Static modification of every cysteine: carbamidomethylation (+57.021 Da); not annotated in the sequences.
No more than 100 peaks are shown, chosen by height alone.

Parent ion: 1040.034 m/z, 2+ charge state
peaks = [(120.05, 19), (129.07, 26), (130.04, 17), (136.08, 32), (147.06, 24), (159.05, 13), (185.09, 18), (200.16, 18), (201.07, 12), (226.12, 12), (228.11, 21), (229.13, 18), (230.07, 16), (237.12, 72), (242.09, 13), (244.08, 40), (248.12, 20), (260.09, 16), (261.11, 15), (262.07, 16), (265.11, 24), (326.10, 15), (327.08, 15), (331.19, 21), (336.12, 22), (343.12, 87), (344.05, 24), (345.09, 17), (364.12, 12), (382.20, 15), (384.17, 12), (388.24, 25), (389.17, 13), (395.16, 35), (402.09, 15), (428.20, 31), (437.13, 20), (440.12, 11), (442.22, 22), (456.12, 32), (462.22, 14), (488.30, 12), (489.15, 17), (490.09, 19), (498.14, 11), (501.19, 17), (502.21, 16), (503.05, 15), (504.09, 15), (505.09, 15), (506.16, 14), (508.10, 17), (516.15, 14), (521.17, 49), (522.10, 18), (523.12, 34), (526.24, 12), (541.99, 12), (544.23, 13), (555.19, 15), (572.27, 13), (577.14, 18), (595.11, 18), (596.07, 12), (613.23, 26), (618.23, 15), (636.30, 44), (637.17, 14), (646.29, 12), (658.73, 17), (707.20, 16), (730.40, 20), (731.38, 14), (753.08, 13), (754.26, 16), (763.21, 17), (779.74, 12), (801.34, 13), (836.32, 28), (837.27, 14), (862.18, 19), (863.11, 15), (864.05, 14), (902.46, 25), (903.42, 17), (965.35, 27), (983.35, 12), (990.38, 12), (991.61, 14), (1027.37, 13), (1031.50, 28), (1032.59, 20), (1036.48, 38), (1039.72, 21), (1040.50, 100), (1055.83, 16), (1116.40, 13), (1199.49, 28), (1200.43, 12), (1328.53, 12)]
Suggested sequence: LDNIVTDNYETASAAIGALK
Reliability: near certain
Mods: none | Elemental formula: C90H147N23O33 | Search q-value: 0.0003 | Source protein: Structural maintenance of chromosomes protein (glu, Q9U6I2) | Taxon: Drosophila melanogaster | Stretches of unproven order: L1-N3, T6-Y9, S13-A14
Assignments: 129.07 y1-H2O | 136.08 immonium Y | 147.06 y1 | 242.09 y2-H2O | 260.09 y2 | 326.10 b3-NH3 | 331.19 y3 | 343.12 b3 | 388.24 y4 | 428.20 a4 | 456.12 b4 | 501.19 y5 | 555.19 b5 | 572.27 y6 | 730.40 y8 | 754.26 b7-NH3 | 801.34 y9 | 902.46 y10 | 903.42 y10 isotope | 1031.50 y11 | 1032.59 y11 isotope

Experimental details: Species listed for the study: Drosophila melanogaster and Homo sapiens. Proteins were subjected to digestion with trypsin. Analysis was carried out on Orbitrap Fusion. Fragment masses are of low resolution, good to about 0.5 m/z.